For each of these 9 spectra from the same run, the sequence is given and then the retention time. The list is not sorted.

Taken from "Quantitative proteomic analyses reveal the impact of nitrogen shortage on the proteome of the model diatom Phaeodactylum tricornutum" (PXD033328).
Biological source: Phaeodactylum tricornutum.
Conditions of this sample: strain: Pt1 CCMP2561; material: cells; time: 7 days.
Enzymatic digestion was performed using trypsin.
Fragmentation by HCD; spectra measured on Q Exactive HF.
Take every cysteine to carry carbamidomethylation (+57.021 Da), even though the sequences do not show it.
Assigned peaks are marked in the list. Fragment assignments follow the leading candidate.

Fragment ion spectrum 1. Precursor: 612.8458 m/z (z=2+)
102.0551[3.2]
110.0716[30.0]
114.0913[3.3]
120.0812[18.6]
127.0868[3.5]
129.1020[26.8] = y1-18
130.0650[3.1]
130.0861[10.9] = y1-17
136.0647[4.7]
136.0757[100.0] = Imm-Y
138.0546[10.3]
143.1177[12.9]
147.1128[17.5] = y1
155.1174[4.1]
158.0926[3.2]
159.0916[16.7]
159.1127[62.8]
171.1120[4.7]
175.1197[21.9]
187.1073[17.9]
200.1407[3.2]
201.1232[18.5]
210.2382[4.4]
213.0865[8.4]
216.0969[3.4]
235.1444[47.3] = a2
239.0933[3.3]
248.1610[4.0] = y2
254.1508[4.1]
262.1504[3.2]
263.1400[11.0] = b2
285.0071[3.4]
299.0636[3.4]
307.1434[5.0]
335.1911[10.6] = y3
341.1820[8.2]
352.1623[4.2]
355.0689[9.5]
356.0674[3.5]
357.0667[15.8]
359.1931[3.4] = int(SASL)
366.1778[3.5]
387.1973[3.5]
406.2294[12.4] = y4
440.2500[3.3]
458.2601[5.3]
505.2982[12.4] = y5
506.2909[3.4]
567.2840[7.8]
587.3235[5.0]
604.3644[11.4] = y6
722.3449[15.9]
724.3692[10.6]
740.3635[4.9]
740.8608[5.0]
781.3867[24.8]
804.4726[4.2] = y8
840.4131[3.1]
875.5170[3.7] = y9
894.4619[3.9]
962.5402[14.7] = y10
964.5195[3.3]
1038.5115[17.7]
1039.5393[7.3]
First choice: VYSASLVVASTK
Match probability: 0.99
Retention time: 38.2 min

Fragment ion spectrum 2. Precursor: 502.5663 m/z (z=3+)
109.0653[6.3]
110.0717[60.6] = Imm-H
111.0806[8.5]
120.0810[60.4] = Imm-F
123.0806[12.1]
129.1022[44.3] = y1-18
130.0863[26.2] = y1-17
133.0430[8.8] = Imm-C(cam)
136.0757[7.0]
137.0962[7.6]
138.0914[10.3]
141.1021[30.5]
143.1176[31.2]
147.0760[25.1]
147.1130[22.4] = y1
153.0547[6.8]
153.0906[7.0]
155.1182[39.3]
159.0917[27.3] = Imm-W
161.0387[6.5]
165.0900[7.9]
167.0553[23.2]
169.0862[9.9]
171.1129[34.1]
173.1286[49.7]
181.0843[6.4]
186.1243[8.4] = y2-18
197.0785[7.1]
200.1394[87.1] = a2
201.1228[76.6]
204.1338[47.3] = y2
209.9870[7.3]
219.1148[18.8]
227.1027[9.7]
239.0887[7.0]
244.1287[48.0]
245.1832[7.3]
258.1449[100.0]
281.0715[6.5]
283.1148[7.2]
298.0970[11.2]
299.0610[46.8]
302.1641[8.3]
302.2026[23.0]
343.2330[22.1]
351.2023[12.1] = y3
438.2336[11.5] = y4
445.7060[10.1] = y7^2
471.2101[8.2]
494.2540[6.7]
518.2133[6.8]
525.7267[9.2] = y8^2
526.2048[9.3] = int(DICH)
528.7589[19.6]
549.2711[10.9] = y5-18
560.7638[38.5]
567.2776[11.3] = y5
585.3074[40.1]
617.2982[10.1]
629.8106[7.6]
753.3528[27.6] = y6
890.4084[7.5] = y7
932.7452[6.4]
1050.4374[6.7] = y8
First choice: NIDICHWESFGK
Match probability: 0.99
Retention time: 67.5 min

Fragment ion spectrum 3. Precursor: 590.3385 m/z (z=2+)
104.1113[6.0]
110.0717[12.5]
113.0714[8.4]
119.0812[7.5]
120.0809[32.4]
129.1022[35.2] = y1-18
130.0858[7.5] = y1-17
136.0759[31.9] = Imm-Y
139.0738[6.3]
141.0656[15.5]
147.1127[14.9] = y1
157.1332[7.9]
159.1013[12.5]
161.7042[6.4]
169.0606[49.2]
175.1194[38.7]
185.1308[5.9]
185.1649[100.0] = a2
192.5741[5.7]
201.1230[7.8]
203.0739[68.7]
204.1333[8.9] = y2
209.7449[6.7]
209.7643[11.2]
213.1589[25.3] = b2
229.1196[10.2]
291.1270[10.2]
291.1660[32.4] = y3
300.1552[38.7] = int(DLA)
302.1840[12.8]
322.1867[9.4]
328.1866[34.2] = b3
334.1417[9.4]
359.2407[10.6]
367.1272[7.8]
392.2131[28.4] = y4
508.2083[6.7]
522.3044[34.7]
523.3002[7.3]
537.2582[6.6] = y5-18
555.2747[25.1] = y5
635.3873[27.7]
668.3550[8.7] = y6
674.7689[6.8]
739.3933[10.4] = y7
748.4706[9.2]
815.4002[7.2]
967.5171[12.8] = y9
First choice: LVDLAIYTSGK
Match probability: 0.90
Retention time: 62.7 min

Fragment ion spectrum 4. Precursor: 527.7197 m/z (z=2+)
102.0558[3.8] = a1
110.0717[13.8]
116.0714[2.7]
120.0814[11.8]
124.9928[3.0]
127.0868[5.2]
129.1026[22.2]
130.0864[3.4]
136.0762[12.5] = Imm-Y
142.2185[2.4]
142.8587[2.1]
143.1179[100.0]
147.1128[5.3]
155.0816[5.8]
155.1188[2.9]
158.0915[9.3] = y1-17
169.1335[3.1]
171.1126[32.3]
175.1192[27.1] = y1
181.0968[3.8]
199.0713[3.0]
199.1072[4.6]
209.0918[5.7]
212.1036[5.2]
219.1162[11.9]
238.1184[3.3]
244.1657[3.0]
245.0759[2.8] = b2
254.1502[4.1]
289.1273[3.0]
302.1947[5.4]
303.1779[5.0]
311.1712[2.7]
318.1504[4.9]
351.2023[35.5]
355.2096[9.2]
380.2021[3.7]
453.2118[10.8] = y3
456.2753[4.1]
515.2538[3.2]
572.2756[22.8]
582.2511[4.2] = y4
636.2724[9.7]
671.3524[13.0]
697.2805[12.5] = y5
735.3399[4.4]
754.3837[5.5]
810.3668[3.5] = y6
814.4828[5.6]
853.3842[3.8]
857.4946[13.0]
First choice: EDIDEYDR
Match probability: 0.99
Retention time: 18.0 min

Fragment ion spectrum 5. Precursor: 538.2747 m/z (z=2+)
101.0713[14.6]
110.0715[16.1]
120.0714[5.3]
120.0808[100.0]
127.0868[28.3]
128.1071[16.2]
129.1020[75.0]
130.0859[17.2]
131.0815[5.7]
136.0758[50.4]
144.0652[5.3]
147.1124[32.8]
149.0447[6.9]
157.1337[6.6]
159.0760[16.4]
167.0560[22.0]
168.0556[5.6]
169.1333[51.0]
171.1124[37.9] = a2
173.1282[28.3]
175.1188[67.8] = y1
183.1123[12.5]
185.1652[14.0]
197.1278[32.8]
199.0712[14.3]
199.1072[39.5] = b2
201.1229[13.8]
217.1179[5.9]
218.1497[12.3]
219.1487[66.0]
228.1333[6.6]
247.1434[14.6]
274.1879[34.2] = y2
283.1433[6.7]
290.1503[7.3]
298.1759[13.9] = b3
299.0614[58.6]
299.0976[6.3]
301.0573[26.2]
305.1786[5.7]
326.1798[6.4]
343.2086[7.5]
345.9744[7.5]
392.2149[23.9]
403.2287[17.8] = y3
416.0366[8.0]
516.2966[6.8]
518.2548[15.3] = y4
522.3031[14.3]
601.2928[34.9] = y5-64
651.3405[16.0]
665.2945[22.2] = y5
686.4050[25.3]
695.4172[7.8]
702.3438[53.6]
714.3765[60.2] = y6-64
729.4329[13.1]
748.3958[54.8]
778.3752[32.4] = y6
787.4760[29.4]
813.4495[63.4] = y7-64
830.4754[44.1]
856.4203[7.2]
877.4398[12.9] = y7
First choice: TPVIM[Oxidation]DEVR
Match probability: 0.99
Retention time: 23.2 min

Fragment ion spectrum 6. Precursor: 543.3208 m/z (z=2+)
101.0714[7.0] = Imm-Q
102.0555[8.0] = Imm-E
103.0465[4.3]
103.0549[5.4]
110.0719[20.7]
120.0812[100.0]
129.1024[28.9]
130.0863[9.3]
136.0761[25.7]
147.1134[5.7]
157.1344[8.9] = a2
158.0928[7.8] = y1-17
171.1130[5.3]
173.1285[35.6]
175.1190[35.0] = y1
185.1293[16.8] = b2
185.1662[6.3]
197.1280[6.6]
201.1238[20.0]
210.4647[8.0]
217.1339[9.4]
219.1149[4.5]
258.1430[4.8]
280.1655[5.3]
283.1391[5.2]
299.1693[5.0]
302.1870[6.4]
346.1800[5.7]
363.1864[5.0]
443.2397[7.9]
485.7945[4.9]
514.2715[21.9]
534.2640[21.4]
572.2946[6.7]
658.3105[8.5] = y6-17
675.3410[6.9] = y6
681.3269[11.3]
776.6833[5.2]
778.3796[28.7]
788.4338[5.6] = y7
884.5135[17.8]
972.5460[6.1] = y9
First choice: IALLQSEGVR
Match probability: 0.99
Retention time: 44.0 min

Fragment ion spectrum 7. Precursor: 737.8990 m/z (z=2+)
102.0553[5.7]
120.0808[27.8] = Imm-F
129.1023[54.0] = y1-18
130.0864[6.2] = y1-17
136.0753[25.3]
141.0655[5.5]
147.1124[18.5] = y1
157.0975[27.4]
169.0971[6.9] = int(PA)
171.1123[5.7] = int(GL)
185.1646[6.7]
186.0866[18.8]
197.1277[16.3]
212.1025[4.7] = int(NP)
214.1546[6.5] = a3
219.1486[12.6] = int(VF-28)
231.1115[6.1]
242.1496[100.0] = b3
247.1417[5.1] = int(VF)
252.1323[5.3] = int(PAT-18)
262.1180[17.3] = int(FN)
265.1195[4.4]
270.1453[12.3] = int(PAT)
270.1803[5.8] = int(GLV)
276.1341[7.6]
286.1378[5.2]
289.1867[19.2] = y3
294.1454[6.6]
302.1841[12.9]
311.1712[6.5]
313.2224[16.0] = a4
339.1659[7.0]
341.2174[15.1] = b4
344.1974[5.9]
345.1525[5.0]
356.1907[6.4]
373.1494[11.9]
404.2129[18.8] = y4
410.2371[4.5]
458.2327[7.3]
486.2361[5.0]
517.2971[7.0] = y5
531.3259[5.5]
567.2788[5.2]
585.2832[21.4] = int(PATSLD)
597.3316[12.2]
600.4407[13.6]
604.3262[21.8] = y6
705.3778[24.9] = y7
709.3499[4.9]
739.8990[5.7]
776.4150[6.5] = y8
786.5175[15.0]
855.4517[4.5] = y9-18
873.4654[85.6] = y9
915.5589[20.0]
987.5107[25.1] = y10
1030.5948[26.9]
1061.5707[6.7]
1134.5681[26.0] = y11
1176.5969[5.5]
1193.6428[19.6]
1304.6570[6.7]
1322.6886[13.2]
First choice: AGLVFNPATSLDAAK
Match probability: 0.99
Retention time: 72.7 min

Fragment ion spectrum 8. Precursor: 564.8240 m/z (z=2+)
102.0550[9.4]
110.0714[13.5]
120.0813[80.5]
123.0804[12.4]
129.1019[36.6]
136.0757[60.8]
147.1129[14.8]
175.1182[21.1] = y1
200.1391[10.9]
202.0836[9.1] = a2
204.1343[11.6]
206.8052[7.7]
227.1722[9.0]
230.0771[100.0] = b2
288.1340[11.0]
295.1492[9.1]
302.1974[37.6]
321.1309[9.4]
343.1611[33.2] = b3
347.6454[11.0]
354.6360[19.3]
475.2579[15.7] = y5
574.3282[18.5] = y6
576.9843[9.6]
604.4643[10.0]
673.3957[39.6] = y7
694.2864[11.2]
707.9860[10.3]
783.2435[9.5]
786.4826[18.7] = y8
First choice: DNLLVVATAGR
Match probability: 0.99
Retention time: 55.8 min

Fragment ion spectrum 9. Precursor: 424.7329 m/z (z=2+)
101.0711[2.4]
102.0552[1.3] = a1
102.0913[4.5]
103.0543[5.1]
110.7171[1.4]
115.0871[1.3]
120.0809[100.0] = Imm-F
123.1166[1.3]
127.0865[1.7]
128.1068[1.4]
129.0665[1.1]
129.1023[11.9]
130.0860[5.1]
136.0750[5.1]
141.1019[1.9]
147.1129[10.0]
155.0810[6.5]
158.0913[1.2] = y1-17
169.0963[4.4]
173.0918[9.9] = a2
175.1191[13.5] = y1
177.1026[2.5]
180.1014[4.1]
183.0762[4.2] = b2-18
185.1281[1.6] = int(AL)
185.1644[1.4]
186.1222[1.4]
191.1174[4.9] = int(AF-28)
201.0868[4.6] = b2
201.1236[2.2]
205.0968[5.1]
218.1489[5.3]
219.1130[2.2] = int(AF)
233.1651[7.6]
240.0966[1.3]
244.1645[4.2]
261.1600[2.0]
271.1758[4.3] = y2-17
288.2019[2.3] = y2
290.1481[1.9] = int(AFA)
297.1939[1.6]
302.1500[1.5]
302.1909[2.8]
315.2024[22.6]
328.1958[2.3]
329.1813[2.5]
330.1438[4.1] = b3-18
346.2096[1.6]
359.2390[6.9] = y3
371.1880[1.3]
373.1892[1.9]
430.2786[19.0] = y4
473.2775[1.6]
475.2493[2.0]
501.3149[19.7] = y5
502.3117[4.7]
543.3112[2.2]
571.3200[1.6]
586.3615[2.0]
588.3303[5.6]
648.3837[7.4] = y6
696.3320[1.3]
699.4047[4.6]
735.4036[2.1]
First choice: EAFAAALR
Match probability: 0.90
Retention time: 34.8 min